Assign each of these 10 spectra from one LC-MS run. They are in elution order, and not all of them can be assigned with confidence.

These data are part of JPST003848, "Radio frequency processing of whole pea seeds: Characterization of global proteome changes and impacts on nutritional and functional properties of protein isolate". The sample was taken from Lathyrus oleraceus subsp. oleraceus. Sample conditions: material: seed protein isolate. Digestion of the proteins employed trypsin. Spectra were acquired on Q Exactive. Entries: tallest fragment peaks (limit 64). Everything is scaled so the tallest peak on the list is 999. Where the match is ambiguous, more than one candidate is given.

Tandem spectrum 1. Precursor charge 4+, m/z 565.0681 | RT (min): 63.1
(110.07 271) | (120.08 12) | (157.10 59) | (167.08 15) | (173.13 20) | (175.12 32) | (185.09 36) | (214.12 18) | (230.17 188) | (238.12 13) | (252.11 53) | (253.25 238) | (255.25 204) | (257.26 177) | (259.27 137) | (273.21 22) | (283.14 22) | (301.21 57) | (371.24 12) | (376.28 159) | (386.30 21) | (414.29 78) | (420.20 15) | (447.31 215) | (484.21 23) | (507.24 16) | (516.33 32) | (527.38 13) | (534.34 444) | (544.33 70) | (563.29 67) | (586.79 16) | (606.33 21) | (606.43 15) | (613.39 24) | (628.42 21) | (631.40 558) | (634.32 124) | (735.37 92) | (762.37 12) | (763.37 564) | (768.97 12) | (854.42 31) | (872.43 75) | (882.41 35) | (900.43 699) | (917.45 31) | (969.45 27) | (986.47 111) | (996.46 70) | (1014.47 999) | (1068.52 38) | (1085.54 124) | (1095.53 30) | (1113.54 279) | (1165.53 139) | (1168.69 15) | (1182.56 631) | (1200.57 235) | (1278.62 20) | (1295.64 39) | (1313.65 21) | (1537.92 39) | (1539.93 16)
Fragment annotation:
y1 +K[+229.1629]: 376.28
y2 +A: 447.31
y3 +S: 534.34
y4 +P: 631.40
b1 +[+229.1629]-A: 301.21
b2 +L: 414.29
b3 +C[+45.9877]: 563.29
b4 +A: 634.32
b5 +E: 763.37
b6 +H: 900.43
b7 +N: 1014.47
b8 +V: 1113.54
b9 +S: 1200.57
b10 +L: 1313.65
y3-H2O: 516.33
y4-H2O: 613.39
b6-H2O: 882.41
b7-H2O: 996.46
b8-H2O: 1095.53
b9-H2O: 1182.56
b10-H2O: 1295.64
a1: 273.21
a2: 386.30
a4: 606.33
a5: 735.37
a6: 872.43
a7: 986.47
a8: 1085.54
internal-PS-CO: 157.10
internal-PS-H2O: 167.08
internal-PS: 185.09
internal-NV: 214.12
internal-HN: 252.11
imm H: 110.07
cleaved tag: 230.17
Matches: {"[+229.1629]-ALC[+45.9877]AEHNVSLLTVPSAK[+229.1629]": 0.90}

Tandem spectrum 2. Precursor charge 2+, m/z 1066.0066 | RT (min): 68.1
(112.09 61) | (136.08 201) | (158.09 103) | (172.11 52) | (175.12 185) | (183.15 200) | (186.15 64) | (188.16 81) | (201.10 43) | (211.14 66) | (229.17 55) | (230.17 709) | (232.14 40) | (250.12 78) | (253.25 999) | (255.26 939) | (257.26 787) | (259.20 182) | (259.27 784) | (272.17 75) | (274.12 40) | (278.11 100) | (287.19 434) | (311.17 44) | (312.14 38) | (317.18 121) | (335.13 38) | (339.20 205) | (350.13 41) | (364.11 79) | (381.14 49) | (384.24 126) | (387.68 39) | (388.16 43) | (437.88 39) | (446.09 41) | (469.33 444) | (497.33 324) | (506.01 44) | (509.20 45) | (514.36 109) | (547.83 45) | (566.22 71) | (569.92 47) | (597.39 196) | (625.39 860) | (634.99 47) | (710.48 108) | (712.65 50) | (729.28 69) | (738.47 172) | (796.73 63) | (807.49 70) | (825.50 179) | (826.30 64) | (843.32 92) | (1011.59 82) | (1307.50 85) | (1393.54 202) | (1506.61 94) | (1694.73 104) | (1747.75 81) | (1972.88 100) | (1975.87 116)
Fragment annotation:
y1 +R: 175.12
y2 +G: 232.14
y3 +C[+45.9877]: 381.14
y4 +Q: 509.20
y5 +G: 566.22
y6 +Y: 729.28
y7 +N: 843.32
y11: 1393.54
y12 +I: 1506.61
b1 +[+229.1629]-G: 287.19
b2 +P: 384.24
b3 +I: 497.33
b4 +Q: 625.39
b5 +I: 738.47
b6 +S: 825.50
b7 +W: 1011.59
y1-NH3: 158.09
y3-NH3: 364.11
y7-NH3: 826.30
b6-H2O: 807.49
a1: 259.20
a3: 469.33
a4: 597.39
a5: 710.48
internal-NYG: 335.13
internal-PIQ: 339.20
internal-SWN: 388.16
imm R-NH3: 112.09
imm Y: 136.08
cleaved tag: 230.17
Matches: {"[+229.1629]-GPIQISWNYNYGQC[+45.9877]GR": 0.90}

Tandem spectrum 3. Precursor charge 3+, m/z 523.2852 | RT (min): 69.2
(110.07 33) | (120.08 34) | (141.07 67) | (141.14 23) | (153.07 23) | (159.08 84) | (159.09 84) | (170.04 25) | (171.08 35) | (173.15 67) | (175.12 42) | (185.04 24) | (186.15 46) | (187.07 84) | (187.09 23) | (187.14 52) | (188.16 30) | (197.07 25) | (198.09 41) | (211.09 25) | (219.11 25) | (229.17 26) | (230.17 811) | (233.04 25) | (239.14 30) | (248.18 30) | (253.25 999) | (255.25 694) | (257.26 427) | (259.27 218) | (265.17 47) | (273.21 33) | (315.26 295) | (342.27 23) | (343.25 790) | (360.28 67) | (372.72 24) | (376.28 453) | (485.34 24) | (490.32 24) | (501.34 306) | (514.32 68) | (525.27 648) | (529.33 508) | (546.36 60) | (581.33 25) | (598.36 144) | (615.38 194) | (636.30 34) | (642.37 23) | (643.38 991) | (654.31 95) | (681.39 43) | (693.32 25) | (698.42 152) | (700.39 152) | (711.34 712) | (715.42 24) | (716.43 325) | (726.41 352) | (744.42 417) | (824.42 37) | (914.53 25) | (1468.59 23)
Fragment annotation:
y1 +K[+229.1629]: 376.28
y2 +C[+45.9877]: 525.27
y3 +E: 654.31
y4 +G: 711.34
y5 +L: 824.42
b1 +[+229.1629]-L: 343.25
b2 +W: 529.33
b3 +N: 643.38
b4 +T: 744.42
b6 +LG: 914.53
y3-H2O: 636.30
y4-H2O: 693.32
b4-H2O: 726.41
a1: 315.26
a2: 501.34
a3: 615.38
a4: 716.43
internal-GE-CO: 159.08
internal-GE: 187.07
imm W: 159.09
cleaved tag: 230.17
Matches: {"[+229.1629]-LWNTLGEC[+45.9877]K[+229.1629]": 0.90}

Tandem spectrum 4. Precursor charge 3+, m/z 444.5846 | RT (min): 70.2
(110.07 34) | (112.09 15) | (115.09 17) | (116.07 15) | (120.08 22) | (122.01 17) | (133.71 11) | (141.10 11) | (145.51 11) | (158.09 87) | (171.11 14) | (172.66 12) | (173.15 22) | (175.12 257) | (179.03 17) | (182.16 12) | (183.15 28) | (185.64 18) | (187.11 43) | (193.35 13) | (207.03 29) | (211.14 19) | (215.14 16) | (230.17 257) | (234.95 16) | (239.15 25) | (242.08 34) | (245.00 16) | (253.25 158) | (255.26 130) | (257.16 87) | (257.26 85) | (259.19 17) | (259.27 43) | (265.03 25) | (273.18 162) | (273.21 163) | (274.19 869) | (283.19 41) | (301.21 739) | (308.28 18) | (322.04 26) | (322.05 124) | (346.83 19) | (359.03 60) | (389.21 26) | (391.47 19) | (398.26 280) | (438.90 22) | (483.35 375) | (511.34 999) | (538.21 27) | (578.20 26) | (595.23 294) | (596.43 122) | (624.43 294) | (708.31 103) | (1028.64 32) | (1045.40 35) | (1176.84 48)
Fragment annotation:
y1 +R: 175.12
y2 +V: 274.19
y3 +D: 389.21
y4 +C[+45.9877]: 538.21
y5 +G: 595.23
y6 +L: 708.31
b1 +[+229.1629]-A: 301.21
b2 +P: 398.26
b3 +L: 511.34
b4 +L: 624.43
y1-NH3: 158.09
y2-NH3: 257.16
y5-NH3: 578.20
a1: 273.21
a3: 483.35
a4: 596.43
internal-LG: 171.11
internal-GC[+45.9877]-CO: 179.03
internal-PL-CO: 183.15
internal-GC[+45.9877]: 207.03
internal-PL: 211.14
internal-C[+45.9877]D: 265.03
internal-GC[+45.9877]D: 322.05
imm R-NH3: 112.09
cleaved tag: 230.17
Matches: {"[+229.1629]-APLLLGC[+45.9877]DVR": 0.75, "[+229.1629]-APLLIGC[+45.9877]DVR": 0.15}

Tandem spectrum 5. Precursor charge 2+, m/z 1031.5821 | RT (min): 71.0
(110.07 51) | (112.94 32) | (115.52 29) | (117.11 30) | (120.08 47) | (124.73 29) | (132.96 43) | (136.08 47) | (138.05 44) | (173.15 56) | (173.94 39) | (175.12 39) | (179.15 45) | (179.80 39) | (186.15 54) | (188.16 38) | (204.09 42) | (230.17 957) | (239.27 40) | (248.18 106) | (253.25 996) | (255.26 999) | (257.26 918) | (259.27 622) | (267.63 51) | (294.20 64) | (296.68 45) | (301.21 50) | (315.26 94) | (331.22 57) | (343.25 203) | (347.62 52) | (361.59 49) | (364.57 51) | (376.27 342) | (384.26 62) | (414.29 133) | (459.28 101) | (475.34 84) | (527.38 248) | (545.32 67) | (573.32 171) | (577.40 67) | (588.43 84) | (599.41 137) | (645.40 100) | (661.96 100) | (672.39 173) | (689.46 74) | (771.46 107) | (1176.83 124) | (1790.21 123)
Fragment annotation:
y1 +K[+229.1629]: 376.27
y2 +V: 475.34
y3 +I: 588.43
b1 +[+229.1629]-T: 331.22
b2 +Q: 459.28
b3 +N: 573.32
b4 +V: 672.39
b5 +V: 771.46
a3: 545.32
cleaved tag: 230.17
Matches: {"[+229.1629]-TQNVVAC[+45.9877]QAVANIVK[+229.1629]": 0.90}

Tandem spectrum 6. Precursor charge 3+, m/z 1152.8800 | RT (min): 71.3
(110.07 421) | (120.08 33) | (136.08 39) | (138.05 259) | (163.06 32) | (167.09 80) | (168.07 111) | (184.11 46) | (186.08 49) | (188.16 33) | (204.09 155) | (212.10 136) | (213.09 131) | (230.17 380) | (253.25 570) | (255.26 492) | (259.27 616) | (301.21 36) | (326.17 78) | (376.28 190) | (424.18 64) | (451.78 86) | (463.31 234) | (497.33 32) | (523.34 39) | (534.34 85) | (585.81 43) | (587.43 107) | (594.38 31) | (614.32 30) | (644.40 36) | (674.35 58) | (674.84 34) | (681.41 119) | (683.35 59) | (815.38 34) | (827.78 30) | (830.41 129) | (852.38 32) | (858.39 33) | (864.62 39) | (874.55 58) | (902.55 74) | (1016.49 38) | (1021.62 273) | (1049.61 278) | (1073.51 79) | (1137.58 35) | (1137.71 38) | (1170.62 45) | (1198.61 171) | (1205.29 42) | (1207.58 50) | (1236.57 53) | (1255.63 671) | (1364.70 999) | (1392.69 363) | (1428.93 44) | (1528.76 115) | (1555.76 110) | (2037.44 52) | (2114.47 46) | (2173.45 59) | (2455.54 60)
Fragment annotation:
y1 +K[+229.1629]: 376.28
y2 +S: 463.31
y3 +A: 534.34
y4 +F: 681.41
y5 +C[+45.9877]: 830.41
y6 +W: 1016.49
y7 +G: 1073.51
y8 +Y: 1236.57
b1 +[+229.1629]-K[+229.1629]: 587.43
b5: 902.55
b5 2+: 451.78
b6 +F: 1049.61
b7 +C[+45.9877]: 1198.61
b8 +G: 1255.63
b9 +H: 1392.69
b10 +Y: 1555.76
a5: 874.55
a6: 1021.62
a7: 1170.62
a9: 1364.70
internal-PDI: 326.17
internal-PNPD: 424.18
imm H: 110.07
imm F: 120.08
imm Y: 136.08
cleaved tag: 230.17
Matches: {"[+229.1629]-K[+229.1629]GSGNFC[+45.9877]GHYPNPDIEYGWC[+45.9877]FASK[+229.1629]": 0.90}

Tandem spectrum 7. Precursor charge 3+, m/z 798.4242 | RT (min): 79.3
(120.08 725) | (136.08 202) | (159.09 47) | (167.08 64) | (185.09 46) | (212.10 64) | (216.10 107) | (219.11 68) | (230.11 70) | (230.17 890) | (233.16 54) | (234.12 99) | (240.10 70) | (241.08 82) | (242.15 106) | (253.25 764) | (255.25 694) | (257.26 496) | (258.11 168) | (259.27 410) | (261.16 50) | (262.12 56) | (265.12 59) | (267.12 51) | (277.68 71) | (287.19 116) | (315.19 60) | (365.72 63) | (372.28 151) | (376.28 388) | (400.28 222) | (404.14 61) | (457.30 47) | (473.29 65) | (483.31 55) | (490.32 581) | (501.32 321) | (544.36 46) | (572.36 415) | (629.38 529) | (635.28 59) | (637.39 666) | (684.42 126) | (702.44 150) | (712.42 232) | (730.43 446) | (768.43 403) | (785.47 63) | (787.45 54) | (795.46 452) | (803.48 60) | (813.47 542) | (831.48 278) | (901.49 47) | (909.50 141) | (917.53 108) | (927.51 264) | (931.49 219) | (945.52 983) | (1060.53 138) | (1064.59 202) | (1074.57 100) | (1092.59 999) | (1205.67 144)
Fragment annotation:
y1 +K[TMT6plex]: 376.28
y2 +N: 490.32
y3 +F: 637.39
y4 +M: 768.43
y5 +Y: 931.49
y6 +E: 1060.53
b1 +[TMT6plex]-G: 287.19
b2 +I: 400.28
b3 +T: 501.32
b4 +A: 572.36
b5 +G: 629.38
b6 +T: 730.43
b7 +T: 831.48
b8 +N: 945.52
b9 +F: 1092.59
b10 +L: 1205.67
y2-NH3: 473.29
b3-H2O: 483.31
b6-H2O: 712.42
b7-H2O: 813.47
b8-H2O: 927.51
a2: 372.28
a4: 544.36
a6: 702.44
a7: 803.48
a8: 917.53
a9: 1064.59
internal-TAG-H2O: 212.10
internal-TN: 216.10
internal-TAG: 230.11
internal-FL-CO: 233.16
internal-NF-CO: 234.12
internal-QE-H2O: 240.10
internal-LQ: 242.15
internal-QE: 258.11
internal-FL: 261.16
internal-NF: 262.12
imm F: 120.08
imm Y: 136.08
cleaved tag: 230.17
Matches: {"[TMT6plex]-GITAGTTNFLQEYMFNK[TMT6plex]": 0.99}
PTMs: a TMT 6/10/11-plex tag on the N-terminus and a TMT 6/10/11-plex tag on K17
Monoisotopic mass: 2392.2503 Da
Precursor error: +0.2 ppm
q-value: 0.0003

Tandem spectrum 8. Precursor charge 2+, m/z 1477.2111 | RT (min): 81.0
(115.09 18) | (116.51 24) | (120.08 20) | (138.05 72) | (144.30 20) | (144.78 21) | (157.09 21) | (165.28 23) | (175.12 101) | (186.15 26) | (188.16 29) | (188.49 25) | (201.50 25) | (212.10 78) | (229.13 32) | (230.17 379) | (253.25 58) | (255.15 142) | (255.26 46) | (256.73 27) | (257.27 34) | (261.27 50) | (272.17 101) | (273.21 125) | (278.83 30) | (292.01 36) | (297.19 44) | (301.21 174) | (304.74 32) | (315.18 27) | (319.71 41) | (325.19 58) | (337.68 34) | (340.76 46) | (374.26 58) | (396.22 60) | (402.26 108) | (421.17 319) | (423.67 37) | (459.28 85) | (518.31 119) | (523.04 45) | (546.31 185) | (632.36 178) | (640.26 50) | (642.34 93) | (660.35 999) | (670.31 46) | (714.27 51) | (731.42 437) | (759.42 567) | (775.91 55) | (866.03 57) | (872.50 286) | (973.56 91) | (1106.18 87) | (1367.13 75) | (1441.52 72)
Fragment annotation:
y1 +R: 175.12
y2 +P: 272.17
y3 +C[+45.9877]: 421.17
b1 +[+229.1629]-A: 301.21
b2 +T: 402.26
b3 +G: 459.28
b4 +S: 546.31
b5 +N: 660.35
b6 +V: 759.42
b7 +I: 872.50
b8 +T: 973.56
y2-NH3: 255.15
b5-H2O: 642.34
a1: 273.21
a2: 374.26
a4: 518.31
a5: 632.36
a6: 731.42
internal-PGG: 212.10
internal-PGGL: 325.19
internal-PGGLA: 396.22
imm F: 120.08
cleaved tag: 230.17
Matches: {"[+229.1629]-ATGSNVITPGGLASMAQSAAAFNADC[+45.9877]PR": 0.90}

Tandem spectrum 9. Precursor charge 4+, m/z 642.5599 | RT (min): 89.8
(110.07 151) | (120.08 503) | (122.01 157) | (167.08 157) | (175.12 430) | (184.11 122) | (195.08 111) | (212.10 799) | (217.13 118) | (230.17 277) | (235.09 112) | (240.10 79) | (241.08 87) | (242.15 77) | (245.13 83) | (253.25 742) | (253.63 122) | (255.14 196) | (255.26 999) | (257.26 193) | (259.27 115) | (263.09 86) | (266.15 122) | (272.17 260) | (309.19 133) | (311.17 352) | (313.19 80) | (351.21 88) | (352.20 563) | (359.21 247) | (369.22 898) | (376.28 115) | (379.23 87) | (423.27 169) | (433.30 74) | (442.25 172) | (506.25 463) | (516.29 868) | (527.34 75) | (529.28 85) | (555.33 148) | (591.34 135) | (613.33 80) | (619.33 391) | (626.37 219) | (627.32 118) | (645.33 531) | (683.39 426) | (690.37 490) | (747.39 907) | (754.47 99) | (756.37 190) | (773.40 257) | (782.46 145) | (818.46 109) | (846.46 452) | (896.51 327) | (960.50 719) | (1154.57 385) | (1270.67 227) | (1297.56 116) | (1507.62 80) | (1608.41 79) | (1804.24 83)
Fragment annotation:
y1 +R: 175.12
y2 +P: 272.17
y3 +P: 369.22
y4 +F: 516.29
y5 +E: 645.33
y6 +Q: 773.40
y10: 1297.56
b1 +[+229.1629]-E: 359.21
b2 +M[+15.9949]: 506.25
b3 +L: 619.33
b4 +A: 690.37
b5 +G: 747.39
b6 +V: 846.46
b7 +N: 960.50
b10 +PNV: 1270.67
y2-NH3: 255.14
y3-H2O: 351.21
y3-NH3: 352.20
y5-H2O: 627.32
y6-NH3: 756.37
b2-CH4SO: 442.25
b3-CH4SO: 555.33
b4-CH4SO: 626.37
b5-CH4SO: 683.39
b6-CH4SO: 782.46
b7-CH4SO: 896.51
b9-NH3: 1154.57
a3: 591.34
a6: 818.46
internal-NP-CO: 184.11
internal-NP: 212.10
internal-FP-CO: 217.13
internal-IC[+45.9877]-CO: 235.09
internal-LQ: 242.15
internal-FP: 245.13
internal-IC[+45.9877]: 263.09
internal-VNP: 311.17
imm F: 120.08
cleaved tag: 230.17
Matches: {"[+229.1629]-EM[+15.9949]LAGVNPNVIC[+45.9877]C[+45.9877]LQEFPPR": 0.90}

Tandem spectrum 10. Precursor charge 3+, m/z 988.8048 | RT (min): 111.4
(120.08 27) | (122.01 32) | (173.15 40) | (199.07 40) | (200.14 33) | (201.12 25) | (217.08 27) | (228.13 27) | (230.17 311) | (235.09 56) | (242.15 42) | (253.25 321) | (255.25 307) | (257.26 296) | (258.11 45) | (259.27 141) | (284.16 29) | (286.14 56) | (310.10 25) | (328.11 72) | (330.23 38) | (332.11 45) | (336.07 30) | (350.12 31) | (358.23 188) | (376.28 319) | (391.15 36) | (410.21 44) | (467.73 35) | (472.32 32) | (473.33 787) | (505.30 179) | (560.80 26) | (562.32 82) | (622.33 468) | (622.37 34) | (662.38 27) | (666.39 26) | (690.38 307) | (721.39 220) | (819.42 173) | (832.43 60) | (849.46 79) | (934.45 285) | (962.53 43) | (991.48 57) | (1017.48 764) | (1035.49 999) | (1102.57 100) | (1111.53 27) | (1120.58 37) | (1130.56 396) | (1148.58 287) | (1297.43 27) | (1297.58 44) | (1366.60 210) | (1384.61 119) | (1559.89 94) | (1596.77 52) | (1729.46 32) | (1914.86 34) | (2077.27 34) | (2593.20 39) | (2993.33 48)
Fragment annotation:
y1 +K[+229.1629]: 376.28
y2 +P: 473.33
y3 +C[+45.9877]: 622.33
y4 +V: 721.39
y5 +Q: 849.46
y6 +I: 962.53
y7 +C[+45.9877]: 1111.53
b1 +[+229.1629]-Q: 358.23
b2 +F: 505.30
b3 +G: 562.32
b4 +Q: 690.38
b5 +E: 819.42
b6 +D: 934.45
b7 +T: 1035.49
b8 +I: 1148.58
b9 +C[+45.9877]: 1297.58
b10 +S: 1384.61
b12 +LV: 1596.77
y5-NH3: 832.43
b7-H2O: 1017.48
b8-H2O: 1130.56
b10-H2O: 1366.60
a1: 330.23
a4: 662.38
a8: 1120.58
internal-DT-H2O: 199.07
internal-QV-CO: 200.14
internal-SL: 201.12
internal-DT: 217.08
internal-QV: 228.13
internal-IQ: 242.15
internal-QE: 258.11
internal-VAD: 286.14
internal-IC[+45.9877]S-H2O: 332.11
internal-DAC[+45.9877]: 336.07
internal-IC[+45.9877]S: 350.12
internal-C[+45.9877]IQ: 391.15
imm F: 120.08
cleaved tag: 230.17
Matches: {"[+229.1629]-QFGQEDTIC[+45.9877]SLVADAC[+45.9877]IQVC[+45.9877]PK[+229.1629]": 0.90}